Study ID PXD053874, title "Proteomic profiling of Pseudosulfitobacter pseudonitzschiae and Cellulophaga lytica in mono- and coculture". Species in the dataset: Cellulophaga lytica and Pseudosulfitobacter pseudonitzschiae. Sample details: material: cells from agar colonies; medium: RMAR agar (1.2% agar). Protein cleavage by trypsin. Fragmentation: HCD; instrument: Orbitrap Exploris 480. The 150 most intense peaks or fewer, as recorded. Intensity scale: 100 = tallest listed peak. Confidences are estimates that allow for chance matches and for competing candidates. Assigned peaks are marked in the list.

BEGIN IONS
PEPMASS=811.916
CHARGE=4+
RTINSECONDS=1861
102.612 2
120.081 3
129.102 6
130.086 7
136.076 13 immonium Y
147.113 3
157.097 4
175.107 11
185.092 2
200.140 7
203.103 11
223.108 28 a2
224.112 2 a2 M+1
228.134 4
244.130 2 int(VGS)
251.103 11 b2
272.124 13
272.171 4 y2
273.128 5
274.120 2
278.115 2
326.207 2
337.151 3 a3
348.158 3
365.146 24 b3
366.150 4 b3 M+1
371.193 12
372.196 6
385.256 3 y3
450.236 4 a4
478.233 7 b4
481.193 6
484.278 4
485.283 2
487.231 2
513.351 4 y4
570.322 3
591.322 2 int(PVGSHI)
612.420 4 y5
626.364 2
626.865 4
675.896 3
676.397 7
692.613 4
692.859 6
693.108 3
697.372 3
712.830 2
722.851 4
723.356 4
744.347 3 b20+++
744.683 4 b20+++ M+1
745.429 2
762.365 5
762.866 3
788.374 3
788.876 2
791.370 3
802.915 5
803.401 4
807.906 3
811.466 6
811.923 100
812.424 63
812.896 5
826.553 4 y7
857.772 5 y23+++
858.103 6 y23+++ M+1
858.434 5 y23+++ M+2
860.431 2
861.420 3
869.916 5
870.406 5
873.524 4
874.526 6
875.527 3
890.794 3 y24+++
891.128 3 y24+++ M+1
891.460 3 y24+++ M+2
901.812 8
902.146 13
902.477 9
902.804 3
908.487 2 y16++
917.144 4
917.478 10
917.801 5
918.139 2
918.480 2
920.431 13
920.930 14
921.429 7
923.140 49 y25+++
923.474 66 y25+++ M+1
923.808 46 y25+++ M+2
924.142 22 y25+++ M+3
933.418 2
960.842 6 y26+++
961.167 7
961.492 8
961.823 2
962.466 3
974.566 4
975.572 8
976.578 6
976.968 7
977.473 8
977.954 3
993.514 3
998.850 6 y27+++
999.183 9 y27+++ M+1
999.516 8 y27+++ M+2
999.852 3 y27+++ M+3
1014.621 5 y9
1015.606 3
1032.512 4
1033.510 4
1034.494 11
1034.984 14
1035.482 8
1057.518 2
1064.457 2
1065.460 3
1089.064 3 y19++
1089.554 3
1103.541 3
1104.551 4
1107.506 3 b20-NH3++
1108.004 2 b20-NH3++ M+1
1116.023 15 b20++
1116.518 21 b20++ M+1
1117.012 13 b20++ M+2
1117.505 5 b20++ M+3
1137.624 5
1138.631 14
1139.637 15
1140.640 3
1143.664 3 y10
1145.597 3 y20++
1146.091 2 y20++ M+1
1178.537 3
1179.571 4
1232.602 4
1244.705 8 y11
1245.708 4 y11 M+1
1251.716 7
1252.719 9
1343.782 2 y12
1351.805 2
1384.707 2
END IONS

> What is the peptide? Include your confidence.
SYNLPVGSHIM[+15.9949]VDDNDKVTEGMTLVKIPR
How sure: 0.99
Likely co-fragmented peptide: DGVVIYTGELASLKR/2 at m/z 810.95, with b3 272.124, b4 371.193, b5 484.278, y9 974.566, y10 1137.624